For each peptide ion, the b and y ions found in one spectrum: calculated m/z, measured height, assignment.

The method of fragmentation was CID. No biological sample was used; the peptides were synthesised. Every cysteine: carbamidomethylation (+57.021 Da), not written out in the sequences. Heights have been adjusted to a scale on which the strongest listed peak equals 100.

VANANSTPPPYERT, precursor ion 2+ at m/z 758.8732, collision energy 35
276.167/2 (y(2))
405.209/3 (y(3))
470.236/3 (b(5))
524.259/1 (y(9)(2+))
557.268/2 (b(6))
568.273/1 (y(4))
658.315/13 (b(7))
665.325/5 (y(5))
673.820/5 (y(12)(2+))
699.344/8 (b(13)(2+))
859.431/100 (y(7))
960.479/9 (y(8))
1047.510/5 (y(9))
1112.537/2 (b(11))
1161.553/2 (y(10))
1241.580/2 (b(12))

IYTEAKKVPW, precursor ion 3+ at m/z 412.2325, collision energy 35
205.097/1 (y(1))
277.155/10 (b(2))
302.150/4 (y(2))
364.726/39 (y(6)(2+))
378.202/1 (b(3))
479.771/82 (y(8)(2+))
507.245/3 (b(4))
515.800/3 (b(9)(2+))
561.303/100 (y(9)(2+))
657.408/1 (y(5))

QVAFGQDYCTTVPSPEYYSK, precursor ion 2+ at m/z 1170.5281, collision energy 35
560.271/2 (y(4))
786.367/8 (y(6))
873.399/2 (y(7))
909.410/2 (b(8))
970.452/100 (y(8))
1021.446/4 (y(17)(2+))
1056.965/5 (y(18)(2+))
1069.441/14 (b(9))
1271.536/8 (b(11))
1370.604/17 (b(12))
1431.646/5 (y(12))
1554.689/1 (b(14))
1594.709/4 (y(13))
1709.736/3 (y(14))
1894.816/2 (y(16))